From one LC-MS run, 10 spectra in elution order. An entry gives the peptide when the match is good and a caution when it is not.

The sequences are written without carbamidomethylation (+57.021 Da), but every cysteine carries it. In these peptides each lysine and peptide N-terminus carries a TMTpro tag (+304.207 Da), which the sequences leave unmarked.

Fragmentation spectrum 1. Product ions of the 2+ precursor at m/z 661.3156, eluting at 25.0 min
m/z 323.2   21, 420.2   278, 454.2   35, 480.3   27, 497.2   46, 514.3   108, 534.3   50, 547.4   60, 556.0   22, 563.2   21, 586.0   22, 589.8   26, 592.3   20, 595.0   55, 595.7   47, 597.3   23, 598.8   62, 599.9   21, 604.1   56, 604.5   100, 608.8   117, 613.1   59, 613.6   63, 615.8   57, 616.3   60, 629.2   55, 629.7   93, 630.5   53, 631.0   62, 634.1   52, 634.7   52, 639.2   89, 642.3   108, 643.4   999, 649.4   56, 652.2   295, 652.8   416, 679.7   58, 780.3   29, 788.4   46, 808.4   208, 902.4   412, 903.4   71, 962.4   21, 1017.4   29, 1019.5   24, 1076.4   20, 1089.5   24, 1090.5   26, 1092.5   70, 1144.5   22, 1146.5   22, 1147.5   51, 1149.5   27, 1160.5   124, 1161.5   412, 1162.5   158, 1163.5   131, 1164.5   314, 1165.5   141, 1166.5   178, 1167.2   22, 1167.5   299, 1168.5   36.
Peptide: DNGGCPGGGAR
Certainty: 99%
Not ruled out: none
Fragment ions: 420.2 (b_1), 497.2 (y_6-NH3), 514.3 (y_6), 534.3 (b_2), 563.2 (a_3), 652.8 (p-H2O++), 788.4 (y_9), 808.4 (b_5), 902.4 (y_10), 903.4 (y_10 iso1), 962.4 (b_7), 1019.5 (b_8), 1076.4 (b_9), 1147.5 (b_10)

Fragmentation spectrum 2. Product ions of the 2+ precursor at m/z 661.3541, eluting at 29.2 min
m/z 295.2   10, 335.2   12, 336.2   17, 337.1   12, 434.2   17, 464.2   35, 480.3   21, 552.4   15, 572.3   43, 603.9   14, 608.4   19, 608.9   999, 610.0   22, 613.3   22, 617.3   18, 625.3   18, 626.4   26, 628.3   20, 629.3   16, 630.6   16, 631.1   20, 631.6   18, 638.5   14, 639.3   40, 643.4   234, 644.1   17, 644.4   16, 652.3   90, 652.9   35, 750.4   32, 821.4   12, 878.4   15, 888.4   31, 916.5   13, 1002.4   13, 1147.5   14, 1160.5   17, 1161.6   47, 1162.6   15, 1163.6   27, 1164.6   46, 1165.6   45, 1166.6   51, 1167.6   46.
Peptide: TQSEAGPATR
Certainty: 90%
Not ruled out: none
Fragment ions: 572.3 (y_6), 652.3 (p-H2O++), 750.4 (b_4)

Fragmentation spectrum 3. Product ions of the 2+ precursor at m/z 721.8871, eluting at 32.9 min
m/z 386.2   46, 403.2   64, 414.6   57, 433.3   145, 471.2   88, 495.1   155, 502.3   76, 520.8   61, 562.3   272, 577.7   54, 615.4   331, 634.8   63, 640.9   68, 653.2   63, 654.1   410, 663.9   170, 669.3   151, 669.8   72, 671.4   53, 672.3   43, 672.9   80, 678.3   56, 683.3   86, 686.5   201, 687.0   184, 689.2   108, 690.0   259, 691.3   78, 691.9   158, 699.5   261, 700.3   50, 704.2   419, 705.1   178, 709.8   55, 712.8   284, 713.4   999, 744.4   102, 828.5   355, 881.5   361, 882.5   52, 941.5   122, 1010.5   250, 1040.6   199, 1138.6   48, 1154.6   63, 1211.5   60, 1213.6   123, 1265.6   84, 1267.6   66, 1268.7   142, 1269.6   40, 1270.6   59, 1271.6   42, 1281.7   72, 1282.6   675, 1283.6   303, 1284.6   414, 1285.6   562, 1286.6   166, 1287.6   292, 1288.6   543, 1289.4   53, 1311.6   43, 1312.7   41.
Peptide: QEHELVNNR
Certainty: 99%
Not ruled out: none
Fragment ions: 386.2 (y_3-NH3), 403.2 (y_3), 433.3 (b_1), 502.3 (y_4), 520.8 (b_6++), 562.3 (b_2), 615.4 (y_5), 671.4 (a_3), 699.5 (b_3), 700.3 (b_3 iso1), 712.8 (p-H2O++), 744.4 (y_6), 828.5 (b_4), 881.5 (y_7), 882.5 (y_7 iso1), 941.5 (b_5), 1010.5 (y_8), 1040.6 (b_6), 1154.6 (b_7), 1268.7 (b_8), 1269.6 (b_8 iso1)

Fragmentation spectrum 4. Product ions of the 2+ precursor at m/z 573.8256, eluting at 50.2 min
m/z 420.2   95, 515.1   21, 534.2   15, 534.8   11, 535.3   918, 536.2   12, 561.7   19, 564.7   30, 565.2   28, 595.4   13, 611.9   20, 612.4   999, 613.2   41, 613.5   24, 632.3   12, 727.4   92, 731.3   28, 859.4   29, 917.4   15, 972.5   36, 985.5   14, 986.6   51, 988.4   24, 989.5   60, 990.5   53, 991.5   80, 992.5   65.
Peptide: DDPVQLR
Certainty: 99%
Not ruled out: none
Fragment ions: 420.2 (b_1), 535.3 (b_2), 536.2 (b_2 iso1), 564.7 (p-H2O++), 612.4 (y_5), 632.3 (b_3), 727.4 (y_6), 731.3 (b_4), 859.4 (b_5), 972.5 (b_6)

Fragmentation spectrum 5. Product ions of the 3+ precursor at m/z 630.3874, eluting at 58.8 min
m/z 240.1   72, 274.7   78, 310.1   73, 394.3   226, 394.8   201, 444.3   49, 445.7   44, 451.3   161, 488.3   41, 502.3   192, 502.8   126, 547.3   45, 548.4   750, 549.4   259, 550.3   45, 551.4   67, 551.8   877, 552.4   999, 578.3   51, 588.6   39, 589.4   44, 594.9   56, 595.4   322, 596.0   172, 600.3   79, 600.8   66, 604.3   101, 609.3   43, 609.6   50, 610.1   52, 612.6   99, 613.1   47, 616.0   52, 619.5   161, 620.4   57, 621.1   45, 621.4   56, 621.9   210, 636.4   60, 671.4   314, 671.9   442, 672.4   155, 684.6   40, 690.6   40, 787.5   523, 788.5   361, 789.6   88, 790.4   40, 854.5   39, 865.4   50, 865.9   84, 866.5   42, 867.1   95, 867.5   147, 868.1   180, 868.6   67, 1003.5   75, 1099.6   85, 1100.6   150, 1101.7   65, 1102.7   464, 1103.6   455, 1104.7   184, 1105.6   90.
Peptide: RSENVLVPAAPK
Certainty: 99%
Not ruled out: none
Fragment ions: 394.3 (y_5++), 445.7 (b_5++), 451.3 (y_1), 502.3 (b_6++), 548.4 (y_2 or b_2), 551.8 (b_7++), 600.3 (b_8++), 619.5 (y_3), 620.4 (y_3 iso1), 671.4 (b_10++ or y_10++), 787.5 (y_5), 1003.5 (b_6), 1102.7 (b_7)

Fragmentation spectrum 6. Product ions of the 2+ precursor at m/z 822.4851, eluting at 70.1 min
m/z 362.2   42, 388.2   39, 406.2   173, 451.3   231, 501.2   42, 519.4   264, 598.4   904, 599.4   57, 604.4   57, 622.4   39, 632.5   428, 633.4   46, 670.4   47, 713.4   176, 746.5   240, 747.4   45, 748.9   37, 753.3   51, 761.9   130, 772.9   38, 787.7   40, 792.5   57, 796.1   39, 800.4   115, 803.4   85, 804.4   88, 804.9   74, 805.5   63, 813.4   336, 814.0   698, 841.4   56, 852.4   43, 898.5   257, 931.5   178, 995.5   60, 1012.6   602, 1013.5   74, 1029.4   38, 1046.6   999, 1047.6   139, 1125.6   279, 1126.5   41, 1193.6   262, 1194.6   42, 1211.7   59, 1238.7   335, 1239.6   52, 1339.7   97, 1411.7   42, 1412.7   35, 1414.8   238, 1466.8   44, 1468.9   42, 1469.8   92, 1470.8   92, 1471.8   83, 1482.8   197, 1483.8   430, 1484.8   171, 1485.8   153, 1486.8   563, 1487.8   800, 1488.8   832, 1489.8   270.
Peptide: TLINGQDFK
Certainty: 99%
Not ruled out: none
Fragment ions: 406.2 (b_1), 451.3 (y_1), 501.2 (b_2-H2O), 519.4 (b_2), 598.4 (y_2), 599.4 (y_2 iso1), 604.4 (a_3), 632.5 (b_3), 633.4 (b_3 iso1), 713.4 (y_3), 746.5 (b_4), 747.4 (b_4 iso1), 803.4 (b_5), 814.0 (p-H2O++), 841.4 (y_4), 898.5 (y_5), 931.5 (b_6), 995.5 (y_6-NH3), 1012.6 (y_6), 1013.5 (y_6 iso1), 1046.6 (b_7), 1047.6 (b_7 iso1), 1125.6 (y_7), 1126.5 (y_7 iso1), 1193.6 (b_8), 1194.6 (b_8 iso1), 1238.7 (y_8), 1239.6 (y_8 iso1)

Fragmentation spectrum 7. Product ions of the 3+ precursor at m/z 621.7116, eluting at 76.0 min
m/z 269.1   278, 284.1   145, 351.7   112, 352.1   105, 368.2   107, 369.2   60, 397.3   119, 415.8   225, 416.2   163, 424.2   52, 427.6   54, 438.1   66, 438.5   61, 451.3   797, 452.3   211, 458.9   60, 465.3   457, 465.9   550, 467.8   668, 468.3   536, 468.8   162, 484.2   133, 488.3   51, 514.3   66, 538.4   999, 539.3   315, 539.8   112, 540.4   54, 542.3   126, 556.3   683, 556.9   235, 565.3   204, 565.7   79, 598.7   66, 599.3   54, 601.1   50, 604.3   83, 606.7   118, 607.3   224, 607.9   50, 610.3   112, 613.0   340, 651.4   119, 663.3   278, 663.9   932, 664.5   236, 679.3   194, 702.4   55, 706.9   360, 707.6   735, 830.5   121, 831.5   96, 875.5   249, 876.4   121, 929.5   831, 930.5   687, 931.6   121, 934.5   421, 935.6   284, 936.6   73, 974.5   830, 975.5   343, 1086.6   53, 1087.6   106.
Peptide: VNLAQVPADISK
Certainty: 99%
Not ruled out: none
Fragment ions: 451.3 (y_1), 452.3 (y_1 iso1), 458.9 (y_6-H2O++), 465.3 (b_6++), 467.8 (y_6++), 538.4 (y_2), 539.3 (y_2 iso1), 607.3 (b_9++), 651.4 (y_3), 663.9 (b_10++), 702.4 (b_4), 706.9 (b_11++), 830.5 (b_5), 929.5 (b_6), 934.5 (y_6), 935.6 (y_6 iso1)

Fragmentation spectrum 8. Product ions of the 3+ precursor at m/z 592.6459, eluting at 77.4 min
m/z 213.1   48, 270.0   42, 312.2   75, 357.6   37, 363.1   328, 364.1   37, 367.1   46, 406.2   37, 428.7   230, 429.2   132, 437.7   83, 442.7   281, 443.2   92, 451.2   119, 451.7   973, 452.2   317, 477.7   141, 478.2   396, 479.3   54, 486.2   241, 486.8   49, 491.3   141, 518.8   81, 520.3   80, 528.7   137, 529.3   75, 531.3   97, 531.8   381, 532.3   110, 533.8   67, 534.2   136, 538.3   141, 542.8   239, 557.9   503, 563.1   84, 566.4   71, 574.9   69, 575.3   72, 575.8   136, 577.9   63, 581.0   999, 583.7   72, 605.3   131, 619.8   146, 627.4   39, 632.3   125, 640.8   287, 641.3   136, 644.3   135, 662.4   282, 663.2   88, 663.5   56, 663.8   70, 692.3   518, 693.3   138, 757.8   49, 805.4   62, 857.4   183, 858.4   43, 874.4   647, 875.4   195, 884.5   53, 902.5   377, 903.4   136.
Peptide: WNGPDPLTIDTSR
Certainty: 99%
Not ruled out: none
Fragment ions: 363.1 (y_3), 364.1 (y_3 iso1), 451.7 (y_8++), 478.2 (y_4), 479.3 (y_4 iso1), 486.2 (b_6++), 491.3 (b_1), 533.8 (b_7-H2O++), 542.8 (b_7++), 557.9 (y_10++), 605.3 (b_2), 640.8 (b_9-H2O++), 644.3 (b_3-H2O), 662.4 (b_3), 663.2 (b_3 iso1), 692.3 (y_6), 693.3 (y_6 iso1), 757.8 (b_11++), 805.4 (y_7), 857.4 (b_5-NH3), 858.4 (b_5-NH3 iso1), 874.4 (b_5), 875.4 (b_5 iso1), 884.5 (y_8-H2O), 902.5 (y_8), 903.4 (y_8 iso1)

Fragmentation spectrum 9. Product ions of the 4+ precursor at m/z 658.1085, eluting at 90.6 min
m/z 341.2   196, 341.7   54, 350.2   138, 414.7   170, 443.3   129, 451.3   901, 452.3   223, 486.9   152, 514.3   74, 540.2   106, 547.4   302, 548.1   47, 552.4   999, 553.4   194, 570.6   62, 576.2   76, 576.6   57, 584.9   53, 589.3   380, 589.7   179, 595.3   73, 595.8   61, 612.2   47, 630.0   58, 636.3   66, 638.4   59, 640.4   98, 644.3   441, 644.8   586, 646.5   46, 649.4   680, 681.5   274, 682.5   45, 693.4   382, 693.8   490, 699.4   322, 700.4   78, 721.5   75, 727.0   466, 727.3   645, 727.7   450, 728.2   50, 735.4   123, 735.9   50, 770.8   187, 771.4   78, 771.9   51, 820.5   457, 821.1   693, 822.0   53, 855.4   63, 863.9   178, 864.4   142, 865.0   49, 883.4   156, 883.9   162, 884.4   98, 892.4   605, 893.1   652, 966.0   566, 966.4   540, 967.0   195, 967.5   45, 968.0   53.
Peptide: DGLVVGTDHAAEAVSGFFTK
Certainty: 90%
Not ruled out: none
Fragment ions: 350.2 (y_3++), 451.3 (y_1), 452.3 (y_1 iso1), 552.4 (y_2), 553.4 (y_2 iso1), 699.4 (y_3), 700.4 (y_3 iso1), 735.4 (b_12++), 770.8 (b_13++), 820.5 (b_14++), 863.9 (b_15++), 883.4 (b_16-H2O++), 892.4 (b_16++), 966.0 (b_17++)

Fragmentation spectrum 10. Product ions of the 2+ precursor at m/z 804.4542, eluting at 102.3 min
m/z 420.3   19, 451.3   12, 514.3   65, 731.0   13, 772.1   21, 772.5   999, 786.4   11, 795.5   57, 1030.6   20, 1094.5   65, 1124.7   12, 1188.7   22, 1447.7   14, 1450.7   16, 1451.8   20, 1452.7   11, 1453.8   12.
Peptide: DLM[Oxidation]EVADLILR
Certainty: 60%
Not ruled out: none
Fragment ions: 420.3 (b_1), 514.3 (y_4), 795.5 (p-H2O++), 1094.5 (b_7), 1188.7 (y_10)

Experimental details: The sample material stems from Streptomyces formicae. Conditions of this sample: material: whole-cell biomass; medium: SFM agar; time: 5 days growth. The proteins had been digested by trypsin. Precursors were fragmented using CID; instrument: Orbitrap Eclipse. Fragment tolerance: 0.5 m/z.